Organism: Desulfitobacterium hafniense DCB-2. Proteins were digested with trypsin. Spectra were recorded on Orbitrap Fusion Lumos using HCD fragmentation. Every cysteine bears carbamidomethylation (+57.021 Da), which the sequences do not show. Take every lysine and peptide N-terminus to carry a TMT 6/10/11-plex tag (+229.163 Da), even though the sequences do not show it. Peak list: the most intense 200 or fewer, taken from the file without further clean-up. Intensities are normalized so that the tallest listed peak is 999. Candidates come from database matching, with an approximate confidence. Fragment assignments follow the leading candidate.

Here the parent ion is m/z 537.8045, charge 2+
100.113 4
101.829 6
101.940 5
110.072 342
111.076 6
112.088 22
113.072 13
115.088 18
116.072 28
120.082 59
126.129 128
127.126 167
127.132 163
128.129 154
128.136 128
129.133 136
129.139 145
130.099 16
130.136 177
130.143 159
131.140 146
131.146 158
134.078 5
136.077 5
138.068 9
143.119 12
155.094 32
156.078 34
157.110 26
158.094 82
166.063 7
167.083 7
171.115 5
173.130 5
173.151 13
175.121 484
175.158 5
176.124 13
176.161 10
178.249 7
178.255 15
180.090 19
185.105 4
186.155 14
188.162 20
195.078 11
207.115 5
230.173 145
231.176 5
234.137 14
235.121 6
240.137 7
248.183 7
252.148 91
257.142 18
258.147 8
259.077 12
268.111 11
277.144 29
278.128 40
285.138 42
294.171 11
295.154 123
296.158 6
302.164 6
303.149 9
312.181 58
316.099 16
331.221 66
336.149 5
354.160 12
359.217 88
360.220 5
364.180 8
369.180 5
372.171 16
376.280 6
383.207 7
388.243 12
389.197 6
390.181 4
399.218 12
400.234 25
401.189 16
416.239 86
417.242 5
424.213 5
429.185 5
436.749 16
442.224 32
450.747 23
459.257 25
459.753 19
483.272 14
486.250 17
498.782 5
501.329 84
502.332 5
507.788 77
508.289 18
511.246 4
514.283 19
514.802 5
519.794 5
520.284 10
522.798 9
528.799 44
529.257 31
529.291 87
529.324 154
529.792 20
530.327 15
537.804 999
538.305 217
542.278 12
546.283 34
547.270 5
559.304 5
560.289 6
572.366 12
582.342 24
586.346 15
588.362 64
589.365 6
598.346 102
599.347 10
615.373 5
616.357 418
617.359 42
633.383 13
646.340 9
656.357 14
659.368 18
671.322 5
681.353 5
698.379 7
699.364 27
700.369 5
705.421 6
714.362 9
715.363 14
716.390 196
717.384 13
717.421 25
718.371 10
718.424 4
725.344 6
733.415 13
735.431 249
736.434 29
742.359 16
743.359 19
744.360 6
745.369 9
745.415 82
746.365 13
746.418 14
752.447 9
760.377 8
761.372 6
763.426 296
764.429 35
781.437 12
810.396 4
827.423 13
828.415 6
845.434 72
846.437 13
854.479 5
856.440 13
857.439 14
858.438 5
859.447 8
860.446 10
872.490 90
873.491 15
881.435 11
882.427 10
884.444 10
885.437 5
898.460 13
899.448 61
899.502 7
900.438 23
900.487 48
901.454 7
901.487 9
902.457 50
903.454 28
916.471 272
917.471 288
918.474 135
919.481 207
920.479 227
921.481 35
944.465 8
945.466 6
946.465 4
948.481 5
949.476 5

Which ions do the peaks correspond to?
175.121 y1 | 312.181 y2 | 546.283 y4 | 659.368 y5 | 716.390 y6 | 359.217 b1 | 416.239 b2 | 529.324 b3 | 616.357 b4 | 763.426 b5 | 900.487 b6 | 450.747 b6^2+ | 157.110 y1-18 | 158.094 y1-17 | 294.171 y2-18 | 295.154 y2-17 | 442.224 y3-17 | 529.257 y4-17 | 698.379 y6-18 | 699.364 y6-17 | 598.346 b4-18 | 745.415 b5-18 | 331.221 a1 | 388.243 a2 | 501.329 a3 | 588.362 a4 | 735.431 a5 | 872.490 a6 | 528.799 parent-18^2+ | 529.291 parent-17^2+ | 537.804 parent^2+ | 143.119 int(GL-28) | 171.115 int(GL) | 240.137 int(GLS-18) | 257.142 int(FH-28) | 258.147 int(GLS) | 285.138 int(FH) | 354.160 int(SFH-18) | 372.171 int(SFH) | 110.072 H immonium | 112.088 R-17 immonium | 120.082 F immonium | 230.173 whole tag | 126.129 reporter | 127.126 reporter | 127.132 reporter | 128.129 reporter | 128.136 reporter | 129.133 reporter | 129.139 reporter | 130.136 reporter | 130.143 reporter | 131.140 reporter | 131.146 reporter | 111.076 H immonium isotope | 176.124 y1 isotope | 231.176 whole tag isotope | 296.158 y2-17 isotope | 360.220 b1 isotope | 417.242 b2 isotope | 502.332 a3 isotope | 529.792 parent-17^2+ isotope | 530.327 b3 isotope | 538.305 parent^2+ isotope | 589.365 a4 isotope | 599.347 b4-18 isotope | 617.359 b4 isotope | 700.369 y6-17 isotope | 736.434 a5 isotope | 746.418 b5-18 isotope | 764.429 b5 isotope | 873.491 a6 isotope | 901.487 b6 isotope

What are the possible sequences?
EGLSFHR 0.98

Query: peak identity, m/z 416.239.
The ion at m/z 416.239 is b2, corresponding to the first 2 residues (EG), charge 1+.

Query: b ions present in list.
b1, b2, b3, b4, b5 and b6.